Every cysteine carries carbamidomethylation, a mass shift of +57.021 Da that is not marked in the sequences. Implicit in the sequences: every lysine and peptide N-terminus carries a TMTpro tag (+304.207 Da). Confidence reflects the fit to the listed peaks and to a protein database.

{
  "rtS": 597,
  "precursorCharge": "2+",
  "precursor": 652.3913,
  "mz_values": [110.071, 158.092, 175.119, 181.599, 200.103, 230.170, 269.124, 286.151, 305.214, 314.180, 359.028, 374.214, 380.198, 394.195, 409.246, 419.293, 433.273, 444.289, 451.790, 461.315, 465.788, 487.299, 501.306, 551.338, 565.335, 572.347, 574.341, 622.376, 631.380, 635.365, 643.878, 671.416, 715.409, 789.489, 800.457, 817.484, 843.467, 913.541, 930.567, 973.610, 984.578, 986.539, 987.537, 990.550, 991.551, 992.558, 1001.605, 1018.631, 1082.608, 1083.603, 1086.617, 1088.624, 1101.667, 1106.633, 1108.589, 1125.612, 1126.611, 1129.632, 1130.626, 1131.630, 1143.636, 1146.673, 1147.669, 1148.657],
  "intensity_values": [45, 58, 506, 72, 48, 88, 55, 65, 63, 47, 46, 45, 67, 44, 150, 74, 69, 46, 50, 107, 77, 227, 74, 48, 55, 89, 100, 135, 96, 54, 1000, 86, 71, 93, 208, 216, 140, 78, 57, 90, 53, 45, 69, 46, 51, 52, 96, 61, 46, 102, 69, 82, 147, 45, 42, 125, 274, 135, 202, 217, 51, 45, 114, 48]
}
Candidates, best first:
  RQVEIAQR, probability 99%
Mods: only the fixed ones
Elemental formula: C49[13C]7H99N17[15N]2O16
Error: -0.9 ppm
Cleavages seen: 6 of 7
Source protein: Argininosuccinate synthase (Ass1, P16460)
Residues: 101-108
Measured neutral mass: 1302.768 Da
Stretches of unproven order: V3-E4
Identified fragments:
175.119: y1 +R
374.214: y3 +AQ
487.299: y4 +I
715.409: y6 +VE
843.467: y7 +Q
461.315: b1 +R
817.484: b4 +QVE
409.246: b4²⁺
930.567: b5 +I
465.788: b5²⁺
1001.605: b6 +A
501.306: b6²⁺
565.335: b7²⁺ +Q
158.092: y1-NH3
286.151: y2-NH3
572.347: b2-NH3
671.416: b3-NH3
800.457: b4-NH3
913.541: b5-NH3
984.578: b6-NH3
789.489: a4
973.610: a6
643.878: precursor-NH3²⁺
200.103: AQ internal
305.214: cleaved tag

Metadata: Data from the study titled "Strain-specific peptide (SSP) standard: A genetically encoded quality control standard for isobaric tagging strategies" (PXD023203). The analysed material came from Mus musculus. Conditions of this sample: material: liver; mixed channels: liver from 8 mouse strains (129S1/SvImJ, A/J, C57BL/6J, CAST/EiJ, NOD/ShiLtJ, NZO/HlLtJ, PWK/PhJ, WSB/EiJ). The proteins had been digested by trypsin. How were the spectra acquired? On Orbitrap Eclipse, using HCD.